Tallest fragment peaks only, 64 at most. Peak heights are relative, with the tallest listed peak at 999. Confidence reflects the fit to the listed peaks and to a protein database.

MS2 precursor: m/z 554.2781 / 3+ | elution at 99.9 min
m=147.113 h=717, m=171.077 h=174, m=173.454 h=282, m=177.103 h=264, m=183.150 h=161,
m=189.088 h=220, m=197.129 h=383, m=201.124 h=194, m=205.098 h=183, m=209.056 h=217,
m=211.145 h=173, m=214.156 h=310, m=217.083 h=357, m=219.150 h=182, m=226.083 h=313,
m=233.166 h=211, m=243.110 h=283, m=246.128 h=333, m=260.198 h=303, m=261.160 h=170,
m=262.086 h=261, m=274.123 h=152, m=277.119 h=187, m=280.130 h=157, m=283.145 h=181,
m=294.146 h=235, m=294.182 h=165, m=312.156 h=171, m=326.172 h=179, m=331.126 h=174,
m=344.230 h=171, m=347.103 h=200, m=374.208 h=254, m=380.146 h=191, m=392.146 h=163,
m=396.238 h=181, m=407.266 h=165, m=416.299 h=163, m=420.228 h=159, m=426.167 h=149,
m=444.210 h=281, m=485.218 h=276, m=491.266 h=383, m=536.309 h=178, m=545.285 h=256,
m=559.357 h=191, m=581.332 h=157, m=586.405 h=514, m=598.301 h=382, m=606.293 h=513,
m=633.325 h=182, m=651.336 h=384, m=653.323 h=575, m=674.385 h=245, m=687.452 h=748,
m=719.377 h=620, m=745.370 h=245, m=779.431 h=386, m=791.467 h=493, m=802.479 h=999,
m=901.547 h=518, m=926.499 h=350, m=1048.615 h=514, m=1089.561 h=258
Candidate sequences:
#1 NQISEYFKDEFLK	99%
Mods: none
Formula: C77H113N17O24
Theoretical neutral mass: 1659.8144 Da
Precursor error: -1.2 ppm
Explained intensity: 26%
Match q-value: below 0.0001
Source protein: ATPase (HMPREF0397_1698, D5RER3)
Taxon: Fusobacterium nucleatum
Precursor neutral mass: 1659.812 Da
Assigned peaks: [(147.113, "y1"), (226.083, "b2-NH3"), (243.110, "b2"), (260.198, "y2"), (326.172, "y5 2+"), (380.146, "internal SEY"), (392.146, "internal DEF"), (407.266, "y3"), (536.309, "y4"), (545.285, "y8 2+"), (633.325, "y5-H2O"), (651.336, "y5"), (653.323, "y10 2+"), (779.431, "y6"), (926.499, "y7"), (1089.561, "y8")]
Probable second peptide in the scan: ISDQISDAILDAC(cam)LK (3+), giving b2 201.124, y3 420.228, b4 444.210, y4 491.266, y5 606.293, y6 719.377

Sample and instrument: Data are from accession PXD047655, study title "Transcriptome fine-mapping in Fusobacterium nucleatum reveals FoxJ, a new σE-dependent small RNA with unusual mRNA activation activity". The sample analysed here came from Fusobacterium nucleatum subsp. nucleatum ATCC 23726. Sample conditions: strain: ATCC 23726; material: cells; genome: NZ_CP028109.1. Digestion of the proteins employed trypsin. Acquisition: HCD on Orbitrap Fusion.